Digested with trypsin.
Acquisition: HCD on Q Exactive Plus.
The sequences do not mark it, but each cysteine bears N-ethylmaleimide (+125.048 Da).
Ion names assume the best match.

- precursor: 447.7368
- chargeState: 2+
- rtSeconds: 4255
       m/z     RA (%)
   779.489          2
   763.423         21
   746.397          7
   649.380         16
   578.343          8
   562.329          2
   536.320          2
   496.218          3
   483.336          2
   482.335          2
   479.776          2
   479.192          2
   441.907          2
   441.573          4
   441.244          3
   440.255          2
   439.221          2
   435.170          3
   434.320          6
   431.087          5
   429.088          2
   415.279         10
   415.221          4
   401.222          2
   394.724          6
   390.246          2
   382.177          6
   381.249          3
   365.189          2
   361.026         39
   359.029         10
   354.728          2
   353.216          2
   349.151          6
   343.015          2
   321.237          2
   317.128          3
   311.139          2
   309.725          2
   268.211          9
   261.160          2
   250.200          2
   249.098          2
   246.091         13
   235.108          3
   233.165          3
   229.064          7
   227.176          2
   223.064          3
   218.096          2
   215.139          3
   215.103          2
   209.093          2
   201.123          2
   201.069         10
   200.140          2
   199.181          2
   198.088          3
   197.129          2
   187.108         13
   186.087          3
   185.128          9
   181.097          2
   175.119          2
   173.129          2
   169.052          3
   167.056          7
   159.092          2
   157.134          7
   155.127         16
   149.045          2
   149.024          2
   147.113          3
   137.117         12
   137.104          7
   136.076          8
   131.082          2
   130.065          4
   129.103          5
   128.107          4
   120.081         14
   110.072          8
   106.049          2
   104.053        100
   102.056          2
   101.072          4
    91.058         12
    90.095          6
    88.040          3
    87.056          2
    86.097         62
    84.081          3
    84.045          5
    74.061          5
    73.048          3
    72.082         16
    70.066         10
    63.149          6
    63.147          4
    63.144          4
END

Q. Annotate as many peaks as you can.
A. 155.127: y1; 268.211: y2; 415.279: y3; 578.343: y4; 649.380: y5; 763.423: y6; 246.091: b2; 317.128: b3; 137.117: y1-H2O; 250.200: y2-H2O; 746.397: y6-NH3; 229.064: b2-NH3; 218.096: a2; 439.221: p-NH3++; 186.087: internal NA; 233.165: internal FL-CO; 235.108: internal AY; 261.160: internal FL; 311.139: internal YF; 349.151: internal NAY; 382.177: internal AYF; 496.218: internal NAYF; 86.097: immonium L/I; 87.056: immonium N; 104.053: immonium M; 120.081: immonium F; 136.076: immonium Y

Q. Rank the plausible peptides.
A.
* MNAYFLK(+8) 0.99

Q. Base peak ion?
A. Peak m/z 104.053 -> immonium M: the immonium ion of methionine.

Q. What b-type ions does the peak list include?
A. b2 and b3.